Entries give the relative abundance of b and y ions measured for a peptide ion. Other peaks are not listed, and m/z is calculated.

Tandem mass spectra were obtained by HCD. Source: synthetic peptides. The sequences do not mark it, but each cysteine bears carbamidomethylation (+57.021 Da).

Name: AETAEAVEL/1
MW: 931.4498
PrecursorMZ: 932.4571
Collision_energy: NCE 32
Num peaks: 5
201.087 62 b2
302.135 85 b3
373.172 100 b4
502.214 37 b5
573.251 54 b6

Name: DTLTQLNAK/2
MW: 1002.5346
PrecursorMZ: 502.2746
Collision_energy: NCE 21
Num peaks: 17
147.113 4 y1
217.082 39 b2
218.150 5 y2
330.166 10 b3
332.193 11 y3
337.695 3 y6(2+)
394.237 38 y7(2+)
431.214 13 b4
444.761 3 y8(2+)
445.277 18 y4
559.272 3 b5
573.336 33 y5
672.356 3 b6
674.383 100 y6
786.399 2 b7
787.467 57 y7
857.436 2 b8

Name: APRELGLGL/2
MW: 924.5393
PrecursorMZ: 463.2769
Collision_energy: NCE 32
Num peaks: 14
132.102 67 y1
189.123 100 y2
302.207 3 y3
312.677 3 b6(2+)
325.198 6 b3
369.219 1 b7(2+)
397.730 2 b8(2+)
427.758 1 y8(2+)
567.325 10 b5
624.346 81 b6
737.430 75 b7
757.457 4 y7
794.452 54 b8
854.509 4 y8

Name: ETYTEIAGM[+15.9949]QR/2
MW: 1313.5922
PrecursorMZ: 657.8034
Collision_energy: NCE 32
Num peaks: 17
175.119 7 y1
231.098 31 b2
289.639 2 y5(2+)
303.178 7 y2
346.181 2 y6(2+)
394.161 12 b3
450.213 6 y3
461.227 1 y8(2+)
495.209 5 b4
507.234 63 y4
578.271 100 y5
624.251 4 b5
691.356 63 y6
737.335 1 b6
820.398 40 y7
921.446 35 y8
1084.509 12 y9

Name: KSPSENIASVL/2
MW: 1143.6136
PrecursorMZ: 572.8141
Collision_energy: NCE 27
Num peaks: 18
132.102 32 y1
216.134 5 b2
231.170 31 y2
318.202 8 y3
322.156 1 b6(2+)
378.698 13 b7(2+)
389.239 4 y4
400.219 3 b4
414.217 19 b8(2+)
457.733 23 b9(2+)
507.267 5 b10(2+)
529.262 4 b5
643.305 18 b6
756.389 31 b7
827.426 40 b8
914.458 100 b9
929.494 3 y9
1013.526 60 b10

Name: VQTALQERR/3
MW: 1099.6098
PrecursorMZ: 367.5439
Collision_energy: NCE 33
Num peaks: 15
166.114 16 y2(2+)
175.119 61 y1
228.134 12 b2
294.664 7 y4(2+)
329.182 2 b3
331.220 19 y2
351.206 17 y5(2+)
386.725 33 y6(2+)
437.249 100 y7(2+)
460.263 3 y3
501.278 41 y8(2+)
588.321 6 y4
641.362 5 b6
701.405 4 y5
772.442 3 y6

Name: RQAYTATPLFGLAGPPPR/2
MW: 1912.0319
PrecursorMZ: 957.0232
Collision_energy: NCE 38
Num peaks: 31
175.119 29 y1
272.172 14 y2
285.167 14 b2
356.204 10 b3
369.224 14 y3
466.277 48 y4
501.772 5 b9(2+)
519.267 10 b4
523.299 29 y5
575.306 14 b10(2+)
594.336 14 y6
603.817 29 b11(2+)
620.315 10 b5
660.359 5 b12(2+)
691.352 10 b6
707.420 5 y7
792.400 33 b7
911.510 19 y9
1002.537 33 b9
1121.647 100 y11
1149.605 10 b10
1206.627 48 b11
1222.694 24 y12
1293.731 33 y13
1319.711 10 b12
1390.748 10 b13
1394.779 19 y14
1447.769 52 b14
1557.842 14 y15
1628.880 24 y16
1756.938 24 y17

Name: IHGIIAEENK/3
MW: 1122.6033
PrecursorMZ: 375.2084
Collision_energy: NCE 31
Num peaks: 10
147.113 15 y1
251.150 43 b2
261.156 29 y2
308.172 100 b3
390.198 14 y3
421.256 54 b4
519.241 17 y4
534.340 17 b5
590.278 26 y5
605.377 3 b6

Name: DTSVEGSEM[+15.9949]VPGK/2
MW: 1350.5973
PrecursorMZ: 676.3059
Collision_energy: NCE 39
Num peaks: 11
147.113 9 y1
204.134 19 y2
217.082 12 b2
301.187 100 y3
304.114 5 b3
400.255 8 y4
547.291 4 y5
676.333 3 y6
763.365 2 y7
820.387 9 y8
949.430 6 y9

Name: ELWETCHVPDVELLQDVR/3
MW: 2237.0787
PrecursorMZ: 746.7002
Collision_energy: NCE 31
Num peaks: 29
175.119 12 y1
243.134 15 b2
274.187 81 y2
315.682 4 y5(2+)
389.214 16 y3
429.213 4 b3
486.280 1 y8(2+)
517.273 41 y4
558.256 3 b4
592.320 8 y10(2+)
630.357 54 y5
683.808 3 b11(2+)
743.441 41 y6
748.330 1 b12(2+)
790.398 4 y13(2+)
840.922 8 y14(2+)
872.484 35 y7
905.444 11 y15(2+)
956.393 7 b7
971.552 19 y8
998.483 21 y16(2+)
1055.462 10 b8
1086.579 9 y9
1183.632 100 y10
1267.541 3 b10
1282.700 12 y11
1366.610 1 b11
1419.759 3 y12
1495.652 4 b12

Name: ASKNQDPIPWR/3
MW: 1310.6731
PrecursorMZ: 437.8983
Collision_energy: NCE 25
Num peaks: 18
159.076 3 b2
175.119 9 y1
181.103 7 y2(2+)
229.629 11 y3(2+)
322.654 10 b6(2+)
334.698 3 y5(2+)
361.198 2 y2
371.180 16 b7(2+)
427.722 2 b8(2+)
458.251 100 y3
529.273 3 b5
571.335 3 y4
577.309 2 y9(2+)
620.825 3 y10(2+)
644.300 19 b6
668.388 17 y5
741.353 9 b7
854.437 2 b8

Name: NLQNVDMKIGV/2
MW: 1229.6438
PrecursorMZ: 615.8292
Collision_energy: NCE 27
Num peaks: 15
118.086 27 y1
175.108 18 y2
228.134 82 b2
288.192 9 y3
356.193 36 b3
416.287 18 y4
502.266 9 y9(2+)
547.327 18 y5
557.290 100 b10(2+)
569.304 18 b5
662.354 45 y6
761.423 27 y7
875.466 64 y8
1003.524 36 y9
1113.572 82 b10